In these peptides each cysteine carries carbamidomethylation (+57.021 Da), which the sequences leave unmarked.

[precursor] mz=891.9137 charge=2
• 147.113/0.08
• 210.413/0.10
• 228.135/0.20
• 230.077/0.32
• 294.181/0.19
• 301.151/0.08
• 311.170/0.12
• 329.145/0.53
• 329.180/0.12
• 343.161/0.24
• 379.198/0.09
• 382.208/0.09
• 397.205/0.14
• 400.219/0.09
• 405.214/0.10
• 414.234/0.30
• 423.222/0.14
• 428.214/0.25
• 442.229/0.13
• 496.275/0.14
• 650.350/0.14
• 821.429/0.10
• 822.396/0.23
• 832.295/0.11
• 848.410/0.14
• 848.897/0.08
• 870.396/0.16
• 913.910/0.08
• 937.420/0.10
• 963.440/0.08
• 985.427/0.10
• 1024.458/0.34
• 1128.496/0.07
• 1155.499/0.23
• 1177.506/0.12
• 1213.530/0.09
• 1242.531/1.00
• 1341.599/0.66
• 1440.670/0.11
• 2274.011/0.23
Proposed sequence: INN[+0.9840]VVSMSDGDQVEFK
Estimated probability: 95%
Formula: C75H119N19O29S; Precursor error: -0.7 ppm; Backbone bonds with an ion: 12 of 15; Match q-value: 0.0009; Protein: Uncharacterized protein (NVIE_016740, A0A060HS03); Protein's organism: Nitrososphaera viennensis; Measured neutral mass: 1781.813 Da; Order not fixed by the main ion series: I1-N2, G10-D11, Q12-V13
Peaks accounted for: 147.11 = y1, 228.14 = b2, 230.08 = internal NN[+0.9840], 294.18 = y2, 329.15 = internal NN[+0.9840]V, 343.16 = b3, 405.21 = y3-18, 414.23 = a4, 423.22 = y3, 428.21 = internal NN[+0.9840]VV, 442.23 = b4, 650.35 = y5, 822.40 = y7, 937.42 = y8, 1024.46 = y9, 1155.50 = y10, 1242.53 = y11, 1341.60 = y12, 1440.67 = y13

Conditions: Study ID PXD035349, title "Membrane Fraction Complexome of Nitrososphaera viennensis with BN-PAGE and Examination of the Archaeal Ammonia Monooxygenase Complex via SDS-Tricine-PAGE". The sample material stems from Nitrososphaera viennensis EN76. Recorded for this sample: strain: EN76; material: membrane fraction; medium: freshwater medium with ammonium chloride and pyruvate; setting: continuous bioreactor culture; extract: n-dodecyl-beta-D-maltoside solubilised membrane proteins, gel bands. Enzyme: trypsin. Instrument | Q Exactive HF. Note that fragments of known charge are reported as if singly charged.